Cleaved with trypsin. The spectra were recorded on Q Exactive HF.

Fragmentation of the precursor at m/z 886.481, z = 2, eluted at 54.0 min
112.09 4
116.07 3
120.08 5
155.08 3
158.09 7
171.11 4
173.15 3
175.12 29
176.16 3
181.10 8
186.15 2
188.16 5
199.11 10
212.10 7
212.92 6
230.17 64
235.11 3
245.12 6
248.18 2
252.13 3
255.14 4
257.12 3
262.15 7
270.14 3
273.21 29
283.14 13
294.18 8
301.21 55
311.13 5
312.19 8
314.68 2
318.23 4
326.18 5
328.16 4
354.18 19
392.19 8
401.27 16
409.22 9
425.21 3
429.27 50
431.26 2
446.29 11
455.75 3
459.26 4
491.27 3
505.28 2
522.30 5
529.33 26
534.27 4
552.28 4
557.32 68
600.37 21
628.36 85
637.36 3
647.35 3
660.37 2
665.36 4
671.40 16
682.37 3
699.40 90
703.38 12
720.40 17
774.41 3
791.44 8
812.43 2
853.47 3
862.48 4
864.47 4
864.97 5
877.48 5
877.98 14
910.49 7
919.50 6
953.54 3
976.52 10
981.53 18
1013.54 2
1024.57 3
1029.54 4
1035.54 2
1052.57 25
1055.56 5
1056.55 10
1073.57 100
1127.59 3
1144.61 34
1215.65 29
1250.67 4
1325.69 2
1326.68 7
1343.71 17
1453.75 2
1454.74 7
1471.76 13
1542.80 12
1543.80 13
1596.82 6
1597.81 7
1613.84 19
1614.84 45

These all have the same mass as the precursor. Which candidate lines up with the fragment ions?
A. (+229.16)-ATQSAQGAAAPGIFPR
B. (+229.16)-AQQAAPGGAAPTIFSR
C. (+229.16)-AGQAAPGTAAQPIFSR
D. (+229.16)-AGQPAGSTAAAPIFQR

(+229.16)-AQQAAPGGAAPTIFSR, labeled B.

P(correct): 99%
Explained peaks: 112.09 = R-NH3 immonium; 120.08 = F immonium; 155.08 = internal PG; 158.09 = y1-NH3; 171.11 = internal PT-CO; 175.12 = y1; 181.10 = internal PT-H2O; 199.11 = internal PT; 212.10 = internal PGG; 230.17 = whole tag; 235.11 = internal FS; 245.12 = y2-NH3; 252.13 = internal APT-H2O; 257.12 = internal QQ; 262.15 = y2; 270.14 = internal APT; 273.21 = a1; 283.14 = internal APGG; 294.18 = internal PTI-H2O; 301.21 = b1; 312.19 = internal PTI; 328.16 = internal QQA; 354.18 = internal PGGAA; 392.19 = y3-NH3; 401.27 = a2; 409.22 = y3; 429.27 = b2; 459.26 = internal PTIF; 505.28 = y4-NH3; 522.30 = y4; 529.33 = a3; 557.32 = b3; 600.37 = a4; 628.36 = b4; 671.40 = a5; 682.37 = b5-NH3; 699.40 = b5; 703.38 = y6-NH3; 720.40 = y6; 774.41 = y7-NH3; 791.44 = y7; 853.47 = b7; 862.48 = y8; 877.48 = precursor-H2O^2; 877.98 = precursor-NH3^2; 910.49 = b8; 919.50 = y9; 953.54 = a9; 976.52 = y10; 981.53 = b9; 1024.57 = a10; 1035.54 = b10-NH3; 1052.57 = b10; 1055.56 = y11-H2O; 1056.55 = y11-NH3; 1073.57 = y11; 1127.59 = y12-NH3; 1144.61 = y12; 1215.65 = y13; 1250.67 = b12; 1325.69 = y14-H2O; 1326.68 = y14-NH3; 1343.71 = y14; 1453.75 = y15-H2O; 1454.74 = y15-NH3; 1471.76 = y15